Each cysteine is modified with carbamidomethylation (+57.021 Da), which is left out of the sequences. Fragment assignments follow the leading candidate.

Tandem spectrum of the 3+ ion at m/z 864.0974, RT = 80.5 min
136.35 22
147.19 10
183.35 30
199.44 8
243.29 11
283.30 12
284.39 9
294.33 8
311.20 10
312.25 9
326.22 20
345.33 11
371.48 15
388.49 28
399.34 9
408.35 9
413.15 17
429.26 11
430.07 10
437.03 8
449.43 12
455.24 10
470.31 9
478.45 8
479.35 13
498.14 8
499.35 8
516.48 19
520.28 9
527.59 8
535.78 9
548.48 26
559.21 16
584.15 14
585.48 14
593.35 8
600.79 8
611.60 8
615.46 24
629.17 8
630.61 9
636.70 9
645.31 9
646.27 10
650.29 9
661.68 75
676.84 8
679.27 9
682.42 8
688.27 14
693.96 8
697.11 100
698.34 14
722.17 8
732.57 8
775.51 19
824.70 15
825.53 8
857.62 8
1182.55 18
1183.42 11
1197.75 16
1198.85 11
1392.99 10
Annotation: none
Ranked matches: no peptide assigned

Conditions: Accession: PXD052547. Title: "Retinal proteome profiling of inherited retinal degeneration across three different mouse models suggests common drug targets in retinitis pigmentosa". Taxon: Mus musculus. The study profiles the retinal proteome of three inherited retinal degeneration mouse models (rd10, RhoP23H/WT and Rpe65 knockout) against age- and sex-matched wild-type mice to find shared disease pathways and drug targets in retinitis pigmentosa. Cohorts were raised at two institutions and measured in three facilities with data-dependent or data-independent acquisition. The runs here are P23H heterozygous retinas from one data-dependent acquisition cohort. enzyme=trypsin. Fragmentation by HCD; spectra measured on Orbitrap Fusion Lumos. Fragment tolerance: 0.5 m/z.